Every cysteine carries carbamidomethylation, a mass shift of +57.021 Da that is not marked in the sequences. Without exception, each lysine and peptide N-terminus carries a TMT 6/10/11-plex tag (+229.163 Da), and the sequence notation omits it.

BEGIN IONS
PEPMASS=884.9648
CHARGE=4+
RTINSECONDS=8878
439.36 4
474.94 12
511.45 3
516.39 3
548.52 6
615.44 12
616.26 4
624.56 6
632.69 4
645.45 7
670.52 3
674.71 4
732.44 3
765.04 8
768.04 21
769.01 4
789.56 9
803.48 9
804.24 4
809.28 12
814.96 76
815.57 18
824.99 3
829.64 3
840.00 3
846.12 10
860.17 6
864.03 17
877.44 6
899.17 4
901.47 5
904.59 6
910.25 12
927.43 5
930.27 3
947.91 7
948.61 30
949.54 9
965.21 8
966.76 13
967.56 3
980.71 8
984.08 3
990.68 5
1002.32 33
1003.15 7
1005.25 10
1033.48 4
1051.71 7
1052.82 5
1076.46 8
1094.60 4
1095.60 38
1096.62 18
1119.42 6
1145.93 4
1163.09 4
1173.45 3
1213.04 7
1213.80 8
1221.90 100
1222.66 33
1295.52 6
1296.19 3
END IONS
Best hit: GAGTVFDAFPDQVAIQLNDTHPALAIPELMR (very high)
Monoisotopic mass: 3535.8336 Da; Precursor mass error: -1.0 ppm; Matched intensity: 66%; Bonds covered: 14 of 30; Source protein: Glycogen phosphorylase, liver form (PYGL, P06737); Taxon: Homo sapiens
Fragment matches:
645.45,y5
829.64,y7
789.56,y14++
846.12,y15++
910.25,y16++
966.76,y17++
1002.32,y18++
1051.71,y19++
1173.45,y21++
1221.90,y22++
814.96,y22+++
1295.52,y23++
864.03,y23+++
516.39,b4
615.44,b5
877.44,b7
948.61,b8
474.94,b8++
1095.60,b9
768.04,b13++
803.48,b14++
860.17,b15++
980.71,b17++
616.26,b5 isotope
949.54,b8 isotope
1096.62,b9 isotope

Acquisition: The biological material was derived from Homo sapiens. The proteins had been digested by trypsin. Setup: Orbitrap Fusion Lumos, CID. Fragment masses are of low resolution, good to about 0.5 m/z.